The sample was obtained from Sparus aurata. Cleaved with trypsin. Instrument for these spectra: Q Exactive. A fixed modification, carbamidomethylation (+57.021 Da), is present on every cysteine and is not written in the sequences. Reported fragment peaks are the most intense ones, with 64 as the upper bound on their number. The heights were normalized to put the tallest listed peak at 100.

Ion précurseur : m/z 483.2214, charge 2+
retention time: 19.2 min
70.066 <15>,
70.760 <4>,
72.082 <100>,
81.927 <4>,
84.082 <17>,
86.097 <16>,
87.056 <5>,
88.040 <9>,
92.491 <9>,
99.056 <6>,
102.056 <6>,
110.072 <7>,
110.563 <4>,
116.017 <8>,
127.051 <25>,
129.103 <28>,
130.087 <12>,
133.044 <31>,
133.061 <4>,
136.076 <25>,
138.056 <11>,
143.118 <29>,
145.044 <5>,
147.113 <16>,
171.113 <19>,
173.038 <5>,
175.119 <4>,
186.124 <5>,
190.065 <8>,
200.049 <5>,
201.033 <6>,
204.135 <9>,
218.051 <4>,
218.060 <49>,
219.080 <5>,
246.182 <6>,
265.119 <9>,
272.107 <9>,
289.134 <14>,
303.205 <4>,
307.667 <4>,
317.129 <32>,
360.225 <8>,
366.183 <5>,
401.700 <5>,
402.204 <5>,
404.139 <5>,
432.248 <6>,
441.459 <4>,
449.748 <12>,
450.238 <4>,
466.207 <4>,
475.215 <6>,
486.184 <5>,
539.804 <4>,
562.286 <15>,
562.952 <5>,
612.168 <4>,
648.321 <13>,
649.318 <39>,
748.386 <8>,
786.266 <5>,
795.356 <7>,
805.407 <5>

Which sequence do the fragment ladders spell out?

Precursor m/z = 483.2214, charge = 2+, neutral mass = 964.428 Da.

y fragments, read from the C-terminus, starting with one water and one proton (19.018):
y1 147.113: +128.095 = K
y2 246.182: +99.069 = V
y3 360.225: +114.043 = N
y5 562.286: +202.061 = perhaps A + M, or D + S (order unknown)
y6 649.318: +87.032 = S
y7 748.386: +99.068 = V
y8 805.407: +57.021 = G
What remains between the final y ion and the whole peptide (MH+)? 160.03 = C(+57.02)

The b-ion series, read from the N-terminus, with a start of 1.007 (one proton):
b2 218.060: +217.053 = perhaps C(+57.02) + G (order unknown)
b3 317.129: +99.069 = V

From these steps alone: CGVS[gap 202.061]NVK.

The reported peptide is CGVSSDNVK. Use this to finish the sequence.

SD accounts for the 202.061 gap (calc. 202.059).
The peptide's calculated mass is 964.428 Da.

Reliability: 0.99
Fragment assignments: 72.082 is Imm-V, 84.082 is Imm-K-NH3, 87.056 is Imm-N, 88.040 is Imm-D, 129.103 is y_1-H2O, 130.087 is y_1-NH3, 133.044 is a_1, 147.113 is y_1, 190.065 is a_2, 200.049 is b_2-H2O, 218.060 is b_2, 246.182 is y_2, 289.134 is a_3, 317.129 is b_3, 360.225 is y_3, 366.183 is y_7-NH3 2+, 404.139 is int. SSDN, 562.286 is y_5, 649.318 is y_6, 748.386 is y_7, 805.407 is y_8